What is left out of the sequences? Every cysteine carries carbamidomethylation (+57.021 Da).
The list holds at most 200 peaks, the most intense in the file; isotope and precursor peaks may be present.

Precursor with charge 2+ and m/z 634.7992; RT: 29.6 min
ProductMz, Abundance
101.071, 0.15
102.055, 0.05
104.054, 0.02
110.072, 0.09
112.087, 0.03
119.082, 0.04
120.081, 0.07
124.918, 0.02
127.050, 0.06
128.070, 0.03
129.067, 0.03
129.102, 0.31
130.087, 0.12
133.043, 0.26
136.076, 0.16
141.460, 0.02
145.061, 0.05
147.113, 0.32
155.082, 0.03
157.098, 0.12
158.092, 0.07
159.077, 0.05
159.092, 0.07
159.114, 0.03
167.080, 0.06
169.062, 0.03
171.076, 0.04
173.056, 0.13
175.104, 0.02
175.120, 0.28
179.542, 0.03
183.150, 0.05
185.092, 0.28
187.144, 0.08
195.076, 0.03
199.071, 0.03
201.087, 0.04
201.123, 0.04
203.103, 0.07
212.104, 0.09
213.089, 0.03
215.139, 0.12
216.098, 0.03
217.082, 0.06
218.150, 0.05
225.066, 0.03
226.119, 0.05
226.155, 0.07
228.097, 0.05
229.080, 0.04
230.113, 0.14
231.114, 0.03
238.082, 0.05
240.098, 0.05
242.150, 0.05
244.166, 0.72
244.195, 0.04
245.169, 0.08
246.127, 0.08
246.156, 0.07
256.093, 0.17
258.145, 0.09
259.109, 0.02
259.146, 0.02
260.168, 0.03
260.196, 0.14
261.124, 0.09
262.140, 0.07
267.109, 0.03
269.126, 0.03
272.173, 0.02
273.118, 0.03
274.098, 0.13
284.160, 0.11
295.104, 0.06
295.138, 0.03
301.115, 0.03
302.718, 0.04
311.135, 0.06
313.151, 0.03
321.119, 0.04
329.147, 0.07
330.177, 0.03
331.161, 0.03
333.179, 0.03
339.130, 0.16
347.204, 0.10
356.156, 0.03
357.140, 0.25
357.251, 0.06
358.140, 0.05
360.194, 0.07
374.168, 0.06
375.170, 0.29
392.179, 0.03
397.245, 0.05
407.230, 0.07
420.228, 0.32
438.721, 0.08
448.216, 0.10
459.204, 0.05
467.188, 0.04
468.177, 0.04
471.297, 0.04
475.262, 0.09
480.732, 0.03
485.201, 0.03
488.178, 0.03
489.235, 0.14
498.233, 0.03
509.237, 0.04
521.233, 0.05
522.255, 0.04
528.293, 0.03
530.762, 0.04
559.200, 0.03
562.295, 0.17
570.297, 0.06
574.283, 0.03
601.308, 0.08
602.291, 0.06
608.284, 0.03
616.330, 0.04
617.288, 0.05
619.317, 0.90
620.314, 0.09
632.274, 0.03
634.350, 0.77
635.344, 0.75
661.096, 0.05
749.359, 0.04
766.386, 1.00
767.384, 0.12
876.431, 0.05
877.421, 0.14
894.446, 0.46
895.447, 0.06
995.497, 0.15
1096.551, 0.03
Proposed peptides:
1. GDTTQFGSQTAR, near certain, 99%
Modified residues: none | Formula: C51H81N17O21 | Calculated mass: 1267.5793 Da | Error: +3.6 ppm | Intensity explained: 40% | Cleavages seen: 10 of 11 | Precursor neutral mass: 1267.584 Da
Identified fragments:
y1	175.12
y2	246.16
y3	347.20
y4	475.26
y5	562.30
y6	619.32
y7	766.39
y8	894.45
y9	995.50
y10	1096.55
b2	173.06
y1-NH3	158.09
y3-NH3	330.18
y6-H2O	601.31
y6-NH3	602.29
y7-NH3	749.36
y8-H2O	876.43
y8-NH3	877.42
y8-H2O++	438.72
b3-H2O	256.09
b4-H2O	357.14
b5-H2O	485.20
b6-H2O	632.27
a2	145.06
internal-TT-H2O	185.09
internal-DT-H2O	199.07
internal-TT	203.10
internal-TQ-H2O	212.10
internal-SQ	216.10
internal-DT	217.08
internal-TQ	230.11
internal-GSQ	273.12
internal-TTQ-H2O	313.15
internal-TTQ	331.16
internal-GSQT	374.17
Imm-Q	101.07
Imm-R-NH3	112.09
Imm-F	120.08
internal-TQ isotope	231.11
b4-H2O isotope	358.14
y7 isotope	767.38
y8 isotope	895.45

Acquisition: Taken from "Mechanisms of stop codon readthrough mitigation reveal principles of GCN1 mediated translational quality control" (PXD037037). The study covers Caenorhabditis elegans and Homo sapiens. Digestion enzyme: trypsin. For these measurements the instrument was Q Exactive HF and fragmentation was done by HCD.